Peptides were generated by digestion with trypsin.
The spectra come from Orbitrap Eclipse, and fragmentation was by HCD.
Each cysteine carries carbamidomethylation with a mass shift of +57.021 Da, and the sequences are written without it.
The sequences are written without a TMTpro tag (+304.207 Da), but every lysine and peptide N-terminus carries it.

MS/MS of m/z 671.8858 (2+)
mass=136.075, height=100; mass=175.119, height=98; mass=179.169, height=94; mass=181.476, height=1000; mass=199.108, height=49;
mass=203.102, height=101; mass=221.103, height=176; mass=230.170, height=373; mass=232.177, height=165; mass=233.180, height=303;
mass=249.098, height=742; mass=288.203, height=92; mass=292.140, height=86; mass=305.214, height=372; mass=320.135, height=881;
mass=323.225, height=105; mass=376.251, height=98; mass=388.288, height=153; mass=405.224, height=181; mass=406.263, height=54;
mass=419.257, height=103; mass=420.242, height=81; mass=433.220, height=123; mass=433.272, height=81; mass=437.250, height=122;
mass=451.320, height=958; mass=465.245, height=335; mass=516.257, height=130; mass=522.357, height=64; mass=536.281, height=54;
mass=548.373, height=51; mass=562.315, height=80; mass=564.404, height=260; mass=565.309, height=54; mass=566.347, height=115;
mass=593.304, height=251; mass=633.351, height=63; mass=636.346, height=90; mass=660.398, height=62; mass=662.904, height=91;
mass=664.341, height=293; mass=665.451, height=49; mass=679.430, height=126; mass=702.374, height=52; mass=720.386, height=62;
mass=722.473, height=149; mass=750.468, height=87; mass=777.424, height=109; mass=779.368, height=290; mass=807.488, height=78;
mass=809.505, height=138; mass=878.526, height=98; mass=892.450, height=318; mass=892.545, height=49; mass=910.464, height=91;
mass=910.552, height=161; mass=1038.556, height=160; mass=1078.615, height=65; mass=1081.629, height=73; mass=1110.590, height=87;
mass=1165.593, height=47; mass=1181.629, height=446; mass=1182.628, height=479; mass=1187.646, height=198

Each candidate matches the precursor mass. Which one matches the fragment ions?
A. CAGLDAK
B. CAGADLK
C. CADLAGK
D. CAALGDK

Answer: B
b and y ion matches: 9 for A, 12 for B, 6 for C and 8 for D.

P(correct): 0.99
Annotation: 305.214 is intact tag, 437.250 is a1, 451.320 is y1, 465.245 is b1, 536.281 is b2, 564.404 is y2, 565.309 is a3, 593.304 is b3, 636.346 is a4, 664.341 is b4, 679.430 is y3, 750.468 is y4, 779.368 is b5, 807.488 is y5, 878.526 is y6, 892.450 is b6